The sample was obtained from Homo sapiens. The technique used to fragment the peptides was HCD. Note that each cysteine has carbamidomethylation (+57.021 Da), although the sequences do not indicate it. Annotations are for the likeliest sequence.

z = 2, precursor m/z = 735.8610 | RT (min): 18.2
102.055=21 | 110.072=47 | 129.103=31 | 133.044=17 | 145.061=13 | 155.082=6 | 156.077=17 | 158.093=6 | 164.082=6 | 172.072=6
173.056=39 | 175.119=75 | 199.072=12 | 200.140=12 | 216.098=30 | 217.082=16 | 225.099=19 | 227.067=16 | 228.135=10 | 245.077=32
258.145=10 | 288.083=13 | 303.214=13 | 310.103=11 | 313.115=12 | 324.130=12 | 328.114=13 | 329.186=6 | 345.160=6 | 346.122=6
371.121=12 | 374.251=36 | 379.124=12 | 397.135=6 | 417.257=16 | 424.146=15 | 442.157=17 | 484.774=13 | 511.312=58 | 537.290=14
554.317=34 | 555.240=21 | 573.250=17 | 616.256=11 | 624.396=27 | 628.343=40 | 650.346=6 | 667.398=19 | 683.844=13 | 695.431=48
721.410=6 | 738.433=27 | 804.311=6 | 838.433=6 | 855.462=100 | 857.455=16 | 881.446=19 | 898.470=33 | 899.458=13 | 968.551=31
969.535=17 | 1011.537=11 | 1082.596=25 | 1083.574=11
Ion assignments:
175.119: y1
303.214: y2
374.251: y3
511.312: y4
624.396: y5
695.431: y6
855.462: y7
968.551: y8
484.774: y8++
1082.596: y9
173.056: b1
288.083: b2
616.256: b5
158.093: y1-NH3
838.433: y7-NH3
371.121: b3-H2O
145.061: a1
199.072: int(DT-H2O)
200.140: int(AK)
216.098: int(TN)
217.082: int(DT)
228.135: int(NL)
345.160: int(LCA)
102.055: E immonium
110.072: H immonium
133.044: C(cam) immonium
Sequence: [Carbamyl]-EDTNLCAIHAKR (confident, 99%)
Mods: carbamylation on the N-terminus
Elemental formula: C59H99N21O21S
Precursor error: +2.0 ppm
Intensity explained: 54%
Bonds covered: 11 of 11
Precursor neutral mass: 1469.707 Da
Order not fixed by the main ion series: none